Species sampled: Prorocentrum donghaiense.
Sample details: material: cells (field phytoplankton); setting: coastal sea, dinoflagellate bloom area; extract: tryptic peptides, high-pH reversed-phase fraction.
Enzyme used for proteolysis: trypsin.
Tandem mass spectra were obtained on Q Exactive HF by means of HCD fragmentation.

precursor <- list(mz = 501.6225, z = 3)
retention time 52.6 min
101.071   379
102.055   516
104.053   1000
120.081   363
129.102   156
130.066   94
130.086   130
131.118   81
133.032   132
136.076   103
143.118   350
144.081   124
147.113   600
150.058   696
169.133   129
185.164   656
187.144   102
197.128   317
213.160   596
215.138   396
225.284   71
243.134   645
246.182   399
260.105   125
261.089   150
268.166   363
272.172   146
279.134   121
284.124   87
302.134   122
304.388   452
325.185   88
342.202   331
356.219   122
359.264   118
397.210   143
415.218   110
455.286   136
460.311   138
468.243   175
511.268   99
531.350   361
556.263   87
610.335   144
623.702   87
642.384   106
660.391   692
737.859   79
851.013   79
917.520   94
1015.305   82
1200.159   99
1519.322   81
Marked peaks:
- 147.113: y1 +K
- 246.182: y2 +V
- 359.264: y3 +I
- 460.311: y4 +T
- 531.350: y5 +A
- 660.391: y6 +E
- 213.160: b2 +VL
- 342.202: b3 +E
- 455.286: b4 +L
- 129.102: y1-H2O
- 130.086: y1-NH3
- 642.384: y6-H2O
- 185.164: a2
- 187.144: TI-CO internal
- 197.128: TI-H2O internal
- 215.138: TI internal
- 243.134: LE internal
- 284.124: EAT-H2O internal
- 302.134: EAT internal
- 356.219: LEL internal
- 415.218: LEAT internal
- 102.055: immonium E
- 104.053: immonium M
ID: VLELMSGLEATIVK (firm)
Mods: none | Share of listed intensity explained: 60% | Bonds covered: 9 of 13 | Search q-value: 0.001 | Order not fixed by the main ion series: V1-L2, M5-L8